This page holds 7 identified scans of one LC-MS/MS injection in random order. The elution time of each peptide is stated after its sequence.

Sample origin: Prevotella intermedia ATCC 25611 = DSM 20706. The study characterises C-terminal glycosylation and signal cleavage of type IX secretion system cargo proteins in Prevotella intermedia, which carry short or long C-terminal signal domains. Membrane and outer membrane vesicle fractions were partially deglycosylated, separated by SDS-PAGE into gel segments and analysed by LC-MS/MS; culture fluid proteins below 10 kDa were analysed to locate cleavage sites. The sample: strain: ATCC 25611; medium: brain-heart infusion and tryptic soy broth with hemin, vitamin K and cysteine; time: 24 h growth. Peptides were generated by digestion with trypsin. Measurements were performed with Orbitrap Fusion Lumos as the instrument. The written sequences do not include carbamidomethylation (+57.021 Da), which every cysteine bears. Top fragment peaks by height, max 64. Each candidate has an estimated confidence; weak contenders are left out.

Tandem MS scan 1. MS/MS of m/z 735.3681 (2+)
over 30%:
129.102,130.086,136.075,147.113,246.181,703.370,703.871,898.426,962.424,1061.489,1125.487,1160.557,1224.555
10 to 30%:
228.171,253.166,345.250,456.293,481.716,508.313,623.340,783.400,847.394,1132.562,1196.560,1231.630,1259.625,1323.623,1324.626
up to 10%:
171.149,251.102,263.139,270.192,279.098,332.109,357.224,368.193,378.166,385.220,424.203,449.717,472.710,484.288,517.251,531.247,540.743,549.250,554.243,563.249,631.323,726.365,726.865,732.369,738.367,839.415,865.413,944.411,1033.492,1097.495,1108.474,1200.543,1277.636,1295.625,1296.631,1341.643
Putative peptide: IRDVM(ox)TDDYVVK
Match probability: 99%
Marked peaks: 147.113 (y1) | 246.181 (y2) | 345.250 (y3) | 508.313 (y4) | 623.340 (y5) | 738.367 (y6) | 839.415 (y7) | 1200.543 (y10) | 270.192 (b2) | 385.220 (b3) | 484.288 (b4) | 631.323 (b5) | 732.369 (b6) | 847.394 (b7) | 424.203 (b7(2+)) | 962.424 (b8) | 481.716 (b8(2+)) | 1125.487 (b9) | 563.249 (b9(2+)) | 1224.555 (b10) | 1323.623 (b11) | 129.102 (y1-H2O) | 130.086 (y1-NH3) | 228.171 (y2-H2O) | 253.166 (b2-NH3) | 368.193 (b3-NH3) | 783.400 (b7-CH4SO) | 898.426 (b8-CH4SO) | 944.411 (b8-H2O) | 472.710 (b8-H2O(2+)) | 1061.489 (b9-CH4SO) | 554.243 (b9-H2O(2+)) | 1160.557 (b10-CH4SO) | 1259.625 (b11-CH4SO) | 357.224 (a3) | 456.293 (a4) | 1097.495 (a9) | 1196.560 (a10) | 1295.625 (a11) | 703.370 (p-CH4SO(2+)) | 726.365 (p-H2O(2+)) | 251.102 (int. DY-CO) | 263.139 (int. YV) | 279.098 (int. DY) | 332.109 (int. TDD) | 378.166 (int. DYV) | 136.075 (imm(Y)) | 703.871 (p-CH4SO(2+) iso1) | 726.865 (p-H2O(2+) iso1) | 1296.631 (a11 iso1) | 1324.626 (b11 iso1)
Eluted at 26.9 min

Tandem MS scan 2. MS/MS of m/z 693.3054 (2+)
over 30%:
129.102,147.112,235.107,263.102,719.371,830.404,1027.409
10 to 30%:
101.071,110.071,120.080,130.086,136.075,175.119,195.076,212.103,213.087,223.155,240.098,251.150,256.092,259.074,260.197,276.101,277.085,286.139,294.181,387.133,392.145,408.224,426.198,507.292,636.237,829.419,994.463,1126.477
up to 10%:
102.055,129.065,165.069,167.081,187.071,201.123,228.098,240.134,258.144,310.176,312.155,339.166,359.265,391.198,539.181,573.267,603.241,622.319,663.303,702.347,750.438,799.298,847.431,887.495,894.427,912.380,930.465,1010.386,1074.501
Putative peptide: DFEM(ox)QPDVNFK
Match probability: 99%
Marked peaks: 147.112 (y1) | 294.181 (y2) | 408.224 (y3) | 507.292 (y4) | 622.319 (y5) | 719.371 (y6) | 847.431 (y7) | 994.463 (y8) | 263.102 (b2) | 392.145 (b3) | 539.181 (b4) | 129.102 (y1-H2O) | 130.086 (y1-NH3) | 391.198 (y3-NH3) | 702.347 (y6-NH3) | 829.419 (y7-H2O) | 830.404 (y7-NH3) | 930.465 (y8-CH4SO) | 603.241 (b5-CH4SO) | 235.107 (a2) | 213.087 (int. PD) | 259.074 (int. EM(ox)-H2O) | 276.101 (int. M(ox)Q) | 277.085 (int. EM(ox)) | 312.155 (int. PDV) | 426.198 (int. PDVN) | 573.267 (int. PDVNF) | 101.071 (imm(Q)) | 102.055 (imm(E)) | 120.080 (imm(F))
Eluted at 36.4 min

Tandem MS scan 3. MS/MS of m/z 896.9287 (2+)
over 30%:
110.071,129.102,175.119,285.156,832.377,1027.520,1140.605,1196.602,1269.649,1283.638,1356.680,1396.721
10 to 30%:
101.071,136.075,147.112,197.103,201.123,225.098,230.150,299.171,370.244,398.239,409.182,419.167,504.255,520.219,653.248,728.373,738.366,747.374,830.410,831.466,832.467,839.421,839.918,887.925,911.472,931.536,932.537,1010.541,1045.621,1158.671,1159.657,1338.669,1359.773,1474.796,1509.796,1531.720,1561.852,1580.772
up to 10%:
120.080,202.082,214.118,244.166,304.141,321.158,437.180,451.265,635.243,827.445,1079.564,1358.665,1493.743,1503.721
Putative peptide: DPSHSEIEAVNYIYR
Match probability: 99%
Marked peaks: 175.119 (y1) | 451.265 (y3) | 728.373 (y5) | 827.445 (y6) | 1027.520 (y8) | 1140.605 (y9) | 1269.649 (y10) | 1356.680 (y11) | 1493.743 (y12) | 747.374 (y12(2+)) | 1580.772 (y13) | 839.421 (y14(2+)) | 437.180 (b4) | 653.248 (b6) | 321.158 (y2-NH3) | 1338.669 (y11-H2O) | 738.366 (y12-H2O(2+)) | 830.410 (y14-H2O(2+)) | 419.167 (b4-H2O) | 635.243 (b6-H2O) | 409.182 (a4) | 887.925 (p-H2O(2+)) | 285.156 (int. AVN) | 110.071 (imm(H)) | 136.075 (imm(Y)) | 839.918 (y14(2+) iso1)
Eluted at 38.8 min

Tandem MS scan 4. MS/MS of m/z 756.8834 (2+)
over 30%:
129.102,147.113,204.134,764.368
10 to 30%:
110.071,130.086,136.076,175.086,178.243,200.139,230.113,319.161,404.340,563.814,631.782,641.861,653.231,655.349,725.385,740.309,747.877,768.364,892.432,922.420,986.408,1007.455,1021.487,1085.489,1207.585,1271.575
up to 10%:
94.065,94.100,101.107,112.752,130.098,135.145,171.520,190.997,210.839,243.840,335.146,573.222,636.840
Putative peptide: KLSVVM(ox)VYEEDGK
Match probability: 99%
Marked peaks: 147.113 (y1) | 204.134 (y2) | 319.161 (y3) | 740.309 (y6) | 986.408 (y8) | 1085.489 (y9) | 1271.575 (y11) | 129.102 (y1-H2O) | 130.086 (y1-NH3) | 922.420 (y8-CH4SO) | 1021.487 (y9-CH4SO) | 1207.585 (y11-CH4SO) | 101.107 (a1) | 747.877 (p-H2O(2+)) | 136.076 (imm(Y))
Eluted at 30.4 min

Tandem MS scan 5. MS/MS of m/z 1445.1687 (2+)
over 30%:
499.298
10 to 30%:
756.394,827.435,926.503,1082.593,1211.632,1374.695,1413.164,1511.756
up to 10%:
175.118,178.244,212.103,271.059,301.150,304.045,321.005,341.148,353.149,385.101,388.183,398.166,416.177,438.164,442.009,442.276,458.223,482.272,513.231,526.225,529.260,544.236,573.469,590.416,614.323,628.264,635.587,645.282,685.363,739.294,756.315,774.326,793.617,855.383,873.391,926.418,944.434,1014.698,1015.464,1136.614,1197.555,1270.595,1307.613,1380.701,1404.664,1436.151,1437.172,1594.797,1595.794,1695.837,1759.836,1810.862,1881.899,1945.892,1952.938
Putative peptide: AGDTAQTEVAADTM(ox)HYEGVVAAADGPGIR
Match probability: 99%
Marked peaks: 175.118 (y1) | 442.276 (y4) | 499.298 (y5) | 614.323 (y6) | 685.363 (y7) | 756.394 (y8) | 827.435 (y9) | 926.503 (y10) | 1082.593 (y12) | 1211.632 (y13) | 1374.695 (y14) | 1511.756 (y15) | 1759.836 (y17) | 1945.892 (y19) | 416.177 (b5) | 544.236 (b6) | 645.282 (b7) | 774.326 (b8) | 873.391 (b9) | 944.434 (b10) | 1015.464 (b11) | 482.272 (y5-NH3) | 1594.797 (y16-CH4SO) | 1695.837 (y17-CH4SO) | 1810.862 (y18-CH4SO) | 1881.899 (y19-CH4SO) | 1952.938 (y20-CH4SO) | 398.166 (b5-H2O) | 526.225 (b6-H2O) | 756.315 (b8-H2O) | 855.383 (b9-H2O) | 926.418 (b10-H2O) | 388.183 (a5) | 1413.164 (p-CH4SO(2+)) | 1436.151 (p-H2O(2+)) | 212.103 (int. GPG) | 301.150 (int. TAQ) | 458.223 (int. QTEV) | 1595.794 (y16-CH4SO iso1)
Eluted at 39.0 min

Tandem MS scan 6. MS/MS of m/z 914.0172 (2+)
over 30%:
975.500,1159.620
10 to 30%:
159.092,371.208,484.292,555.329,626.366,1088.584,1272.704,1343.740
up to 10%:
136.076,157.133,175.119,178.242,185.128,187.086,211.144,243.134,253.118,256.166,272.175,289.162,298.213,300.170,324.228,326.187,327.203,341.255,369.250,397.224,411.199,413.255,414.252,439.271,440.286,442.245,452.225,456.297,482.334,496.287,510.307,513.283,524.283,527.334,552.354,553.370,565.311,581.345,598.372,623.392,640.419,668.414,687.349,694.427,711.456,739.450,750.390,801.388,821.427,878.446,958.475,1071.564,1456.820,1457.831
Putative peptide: ALWLAIALPGAGQIYNR
Match probability: 99%
Marked peaks: 175.119 (y1) | 289.162 (y2) | 452.225 (y3) | 565.311 (y4) | 750.390 (y6) | 821.427 (y7) | 878.446 (y8) | 975.500 (y9) | 1088.584 (y10) | 1159.620 (y11) | 1272.704 (y12) | 1343.740 (y13) | 1456.820 (y14) | 185.128 (b2) | 371.208 (b3) | 484.292 (b4) | 555.329 (b5) | 668.414 (b6) | 739.450 (b7) | 958.475 (y9-NH3) | 1071.564 (y10-NH3) | 157.133 (a2) | 456.297 (a4) | 527.334 (a5) | 640.419 (a6) | 711.456 (a7) | 211.144 (int. LP) | 256.166 (int. AIA) | 272.175 (int. LW-CO) | 298.213 (int. LAI) | 300.170 (int. LW) | 369.250 (int. LAIA) | 411.199 (int. PGAGQ) | 413.255 (int. LWL) | 524.283 (int. PGAGQI) | 136.076 (imm(Y)) | 159.092 (imm(W)) | 1457.831 (y14 iso1)
Eluted at 56.1 min

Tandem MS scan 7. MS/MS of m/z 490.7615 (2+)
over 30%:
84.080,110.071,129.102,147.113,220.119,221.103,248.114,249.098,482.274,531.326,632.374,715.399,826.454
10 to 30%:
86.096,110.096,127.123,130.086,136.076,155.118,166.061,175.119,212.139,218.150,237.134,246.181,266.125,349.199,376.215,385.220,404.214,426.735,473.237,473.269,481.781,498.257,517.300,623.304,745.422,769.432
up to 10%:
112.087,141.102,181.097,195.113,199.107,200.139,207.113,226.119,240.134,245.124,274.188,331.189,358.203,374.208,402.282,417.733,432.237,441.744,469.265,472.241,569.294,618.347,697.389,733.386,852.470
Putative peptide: QHPTIGEAK
Match probability: 99%
Marked peaks: 147.113 (y1) | 218.150 (y2) | 404.214 (y4) | 517.300 (y5) | 618.347 (y6) | 715.399 (y7) | 358.203 (y7(2+)) | 426.735 (y8(2+)) | 266.125 (b2) | 129.102 (y1-H2O) | 130.086 (y1-NH3) | 200.139 (y2-H2O) | 697.389 (y7-H2O) | 349.199 (y7-H2O(2+)) | 248.114 (b2-H2O) | 249.098 (b2-NH3) | 498.257 (int. PTIGE) | 569.294 (int. PTIGEA) | 84.080 (imm(K-NH3)) | 86.096 (imm(L/I)) | 110.071 (imm(H))
Eluted at 18.2 min